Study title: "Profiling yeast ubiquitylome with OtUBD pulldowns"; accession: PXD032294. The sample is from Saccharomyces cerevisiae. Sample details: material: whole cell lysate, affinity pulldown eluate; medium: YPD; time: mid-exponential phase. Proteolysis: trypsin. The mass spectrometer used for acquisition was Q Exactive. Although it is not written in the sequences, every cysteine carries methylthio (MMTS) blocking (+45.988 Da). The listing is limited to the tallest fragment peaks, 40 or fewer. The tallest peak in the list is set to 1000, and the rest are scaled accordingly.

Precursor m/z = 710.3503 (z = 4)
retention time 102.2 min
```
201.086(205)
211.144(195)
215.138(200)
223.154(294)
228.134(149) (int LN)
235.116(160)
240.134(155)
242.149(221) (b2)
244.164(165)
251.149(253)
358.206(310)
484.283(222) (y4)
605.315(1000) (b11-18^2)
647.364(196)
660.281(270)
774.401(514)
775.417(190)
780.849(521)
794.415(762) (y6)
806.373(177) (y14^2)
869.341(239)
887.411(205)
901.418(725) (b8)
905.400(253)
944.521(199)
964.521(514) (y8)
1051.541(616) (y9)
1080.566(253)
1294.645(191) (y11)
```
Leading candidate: LQKEDTDALNVTSEDQSGIYFTHVK
Confidence: 90%
Mods: none | Molecular formula: C123H192N32O45 | Precursor mass error: +0.1 ppm | Explained intensity: 49% | Cleavages seen: 8 of 24 | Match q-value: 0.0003 | Neutral mass: 2837.372 Da